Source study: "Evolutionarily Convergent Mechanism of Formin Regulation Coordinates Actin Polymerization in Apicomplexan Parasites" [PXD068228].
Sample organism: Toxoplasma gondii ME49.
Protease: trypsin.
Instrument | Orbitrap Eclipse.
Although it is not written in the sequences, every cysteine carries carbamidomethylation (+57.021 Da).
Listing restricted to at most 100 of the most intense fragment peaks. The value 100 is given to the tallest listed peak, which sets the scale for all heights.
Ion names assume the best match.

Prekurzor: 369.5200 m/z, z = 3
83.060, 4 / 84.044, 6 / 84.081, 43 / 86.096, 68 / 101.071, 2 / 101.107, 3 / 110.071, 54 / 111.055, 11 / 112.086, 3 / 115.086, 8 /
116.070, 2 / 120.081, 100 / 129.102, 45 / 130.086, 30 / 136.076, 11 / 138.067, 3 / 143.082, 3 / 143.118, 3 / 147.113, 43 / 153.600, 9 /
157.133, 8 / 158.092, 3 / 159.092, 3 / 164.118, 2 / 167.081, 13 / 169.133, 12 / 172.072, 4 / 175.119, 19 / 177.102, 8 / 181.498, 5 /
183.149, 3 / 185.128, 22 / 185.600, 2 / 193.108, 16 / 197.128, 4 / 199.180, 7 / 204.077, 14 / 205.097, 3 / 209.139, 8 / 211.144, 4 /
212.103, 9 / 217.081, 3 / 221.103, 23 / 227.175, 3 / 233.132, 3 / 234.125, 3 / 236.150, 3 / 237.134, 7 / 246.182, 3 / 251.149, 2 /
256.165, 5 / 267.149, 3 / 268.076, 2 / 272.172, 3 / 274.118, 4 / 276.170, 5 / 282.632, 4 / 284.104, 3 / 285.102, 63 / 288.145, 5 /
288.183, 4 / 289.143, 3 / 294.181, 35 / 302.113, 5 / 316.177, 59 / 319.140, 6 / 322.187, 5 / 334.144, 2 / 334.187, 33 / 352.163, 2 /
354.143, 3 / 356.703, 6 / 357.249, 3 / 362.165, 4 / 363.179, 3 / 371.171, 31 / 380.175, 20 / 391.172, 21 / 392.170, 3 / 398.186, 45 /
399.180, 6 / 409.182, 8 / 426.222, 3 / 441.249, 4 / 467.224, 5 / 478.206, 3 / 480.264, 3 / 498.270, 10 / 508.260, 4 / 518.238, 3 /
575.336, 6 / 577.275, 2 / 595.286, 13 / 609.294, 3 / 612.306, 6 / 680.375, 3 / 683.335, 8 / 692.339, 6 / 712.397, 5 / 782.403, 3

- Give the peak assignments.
  y1: 147.113
y2: 294.181
y3: 441.249
y4: 498.270
b2: 285.102
b3: 398.186
y1-H2O: 129.102
y1-NH3: 130.086
y2-H2O: 276.170
y4-H2O: 480.264
y5-NH3: 595.286
y6-NH3: 692.339
b2-CH4SO: 221.103
b3-CH4SO: 334.187
b3-H2O: 380.175
internal NG: 172.072
internal GF-CO: 177.102
internal LP-CO: 183.149
internal GF: 205.097
internal LP: 211.144
internal PN: 212.103
internal NGF: 319.140
internal GFF: 352.163
imm(K-NH3): 84.081
imm(L/I): 86.096
imm(K): 101.107
imm(H): 110.071
imm(F): 120.081

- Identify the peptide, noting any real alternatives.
  HM[Oxidation]LPNGFFK, secure

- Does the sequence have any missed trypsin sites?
  The peptide contains none.